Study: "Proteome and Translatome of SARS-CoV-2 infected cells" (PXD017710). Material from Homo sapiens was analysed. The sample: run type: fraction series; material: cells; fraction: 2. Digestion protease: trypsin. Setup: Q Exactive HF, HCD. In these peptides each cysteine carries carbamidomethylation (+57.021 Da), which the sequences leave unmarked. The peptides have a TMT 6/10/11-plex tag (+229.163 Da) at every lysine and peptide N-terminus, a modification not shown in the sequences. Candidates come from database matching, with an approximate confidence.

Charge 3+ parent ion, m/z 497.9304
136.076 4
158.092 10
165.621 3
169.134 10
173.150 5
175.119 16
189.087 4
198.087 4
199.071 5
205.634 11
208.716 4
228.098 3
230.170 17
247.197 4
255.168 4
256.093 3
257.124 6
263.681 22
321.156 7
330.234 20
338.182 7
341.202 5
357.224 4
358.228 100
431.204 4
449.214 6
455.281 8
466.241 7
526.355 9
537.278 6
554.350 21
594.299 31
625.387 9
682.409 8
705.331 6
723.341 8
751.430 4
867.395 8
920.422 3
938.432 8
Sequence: QPVAGSEGAQYR
Chance of being right: 99%
Modifications: only the fixed ones
Formula: C61[13C]4H103N18[15N]O21
Monoisotopic mass: 1490.7680 Da
Precursor mass error: +0.9 ppm
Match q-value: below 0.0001
Source protein: Testin (TES, Q9UGI8)
Organism: Homo sapiens
Observed mass: 1490.769 Da
Residues whose order the peaks leave open: none
Labelled peaks:
136.08,imm Y
158.09,y1-NH3
175.12,y1
230.17,tag ion
257.12,int GAQ
321.16,y2-NH3
330.23,a1
338.18,y2
358.23,b1
449.21,y3-NH3
455.28,b2
466.24,y3
526.36,a3
537.28,y4
554.35,b3
594.30,y5
625.39,b4
682.41,b5
705.33,y6-H2O
723.34,y6
751.43,b6-H2O
867.40,y8
920.42,y9-H2O
938.43,y9